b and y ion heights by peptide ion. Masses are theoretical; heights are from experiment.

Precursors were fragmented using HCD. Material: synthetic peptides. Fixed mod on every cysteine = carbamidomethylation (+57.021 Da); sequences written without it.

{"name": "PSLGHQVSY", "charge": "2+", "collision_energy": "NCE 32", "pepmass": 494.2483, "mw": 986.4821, "mz": [890.437,806.416,803.405,719.383,690.321,633.299,620.315,496.240,492.257,403.711,368.182,360.195,355.198,310.661,298.176,269.113,246.632,185.092,182.081], "height": [13,6,5,16,5,5,42,3,40,16,2,18,2,100,2,47,4,18,42], "ann": ["y8","b8","y7","b7","y6","y5","b6","y4","b5","b8^2","y3","b7^2","b4","b6^2","b3","y2","b5^2","b2","y1"]}

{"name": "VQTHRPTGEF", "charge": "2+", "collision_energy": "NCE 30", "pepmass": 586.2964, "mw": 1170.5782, "mz": [1072.517,1006.506,944.458,877.464,843.411,820.442,706.352,622.342,550.251,536.762,503.757,472.733,466.241,439.236,422.209,410.725,352.150,329.182,295.129,228.134,166.086], "height": [5,8,100,3,33,2,23,22,21,22,41,33,5,4,10,5,1,9,2,50,14], "ann": ["y9","b9","y8","b8","y7","b7","y6","b5","y5","y9^2","b9^2","y8^2","b4","b8^2","y7^2","b7^2","y3","b3","y2","b2","y1"]}

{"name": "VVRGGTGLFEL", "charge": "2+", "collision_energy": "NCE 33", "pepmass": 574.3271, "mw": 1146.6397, "mz": [1016.552,949.510,887.510,740.441,627.357,570.336,408.213,370.724,355.245,261.145,199.144,132.102], "height": [23,4,60,100,19,3,1,3,3,4,1,13], "ann": ["b10","y9","b9","b8","b7","b6","y3","b8^2","b3","y2","b2","y1"]}

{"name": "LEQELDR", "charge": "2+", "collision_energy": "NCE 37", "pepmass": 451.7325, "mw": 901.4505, "mz": [789.374,660.331,532.273,403.230,371.193,290.146,243.134,175.119], "height": [55,92,52,56,6,37,24,100], "ann": ["y6","y5","y4","y3","b3","y2","b2","y1"]}

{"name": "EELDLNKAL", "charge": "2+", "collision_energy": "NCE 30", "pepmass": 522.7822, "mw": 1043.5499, "mz": [915.515,913.463,842.425,786.472,714.330,673.388,600.288,558.361,487.203,457.235,445.277,393.740,372.177,331.234,259.092,203.139,132.102], "height": [4,13,4,65,3,100,3,55,7,3,50,15,4,34,75,23,55], "ann": ["y8","b8","b7","y7","b6","y6","b5","y5","b4","b8^2","y4","y7^2","b3","y3","b2","y2","y1"]}

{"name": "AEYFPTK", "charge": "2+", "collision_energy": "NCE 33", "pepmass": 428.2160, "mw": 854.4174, "mz": [784.388,655.345,492.282,364.150,345.213,248.160,201.087,147.113], "height": [4,15,19,2,100,16,20,15], "ann": ["y6","y5","y4","b3","y3","y2","b2","y1"]}

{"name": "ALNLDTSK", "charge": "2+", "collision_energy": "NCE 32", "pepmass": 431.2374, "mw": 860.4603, "mz": [790.430,677.346,563.304,450.219,335.193,299.171,234.145,185.128,147.113], "height": [7,100,27,31,38,7,19,22,11], "ann": ["y7","y6","y5","y4","y3","b3","y2","b2","y1"]}

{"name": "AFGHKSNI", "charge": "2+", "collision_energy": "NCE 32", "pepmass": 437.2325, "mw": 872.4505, "mz": [742.363,655.352,598.331,541.288,461.272,401.714,328.180,299.669,246.145,219.113,132.102], "height": [19,100,22,16,39,37,22,17,13,31,26], "ann": ["b7","y6","y5","b5","y4","y7^2","y6^2","y5^2","y2","b2","y1"]}

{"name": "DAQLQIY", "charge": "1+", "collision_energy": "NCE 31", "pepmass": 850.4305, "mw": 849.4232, "mz": [669.357,556.273,428.214,423.224,315.130,295.165,187.071,182.081], "height": [6,14,51,3,100,6,20,14], "ann": ["b6","b5","b4","y3","b3","y2","b2","y1"]}

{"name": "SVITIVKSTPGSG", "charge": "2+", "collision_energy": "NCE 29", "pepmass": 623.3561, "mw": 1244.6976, "mz": [1083.641,1059.604,946.520,929.567,845.473,828.519,732.389,633.320,613.392,530.306,514.324,505.225,473.764,423.240,418.193,401.239,317.146,300.192,220.093,187.108,163.071], "height": [3,26,86,9,56,3,100,41,7,7,8,3,2,2,9,32,77,29,2,84,12], "ann": ["b11","y11","y10","b9","y9","b8","y8","y7","b6","y11^2","b5","y6","y10^2","y9^2","y5","b4","y4","b3","y3","b2","y2"]}

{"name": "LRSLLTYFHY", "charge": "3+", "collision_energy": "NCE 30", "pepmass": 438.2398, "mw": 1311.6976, "mz": [843.404,730.320,684.440,629.272,583.393,470.309,466.208,365.663,357.224,342.724,319.140,315.140,270.192,182.081], "height": [2,27,7,20,43,100,35,2,22,6,68,4,7,10], "ann": ["y6","y5","b6","y4","b5","b4","y3","y5^2","b3","b6^2","y2","y4^2","b2","y1"]}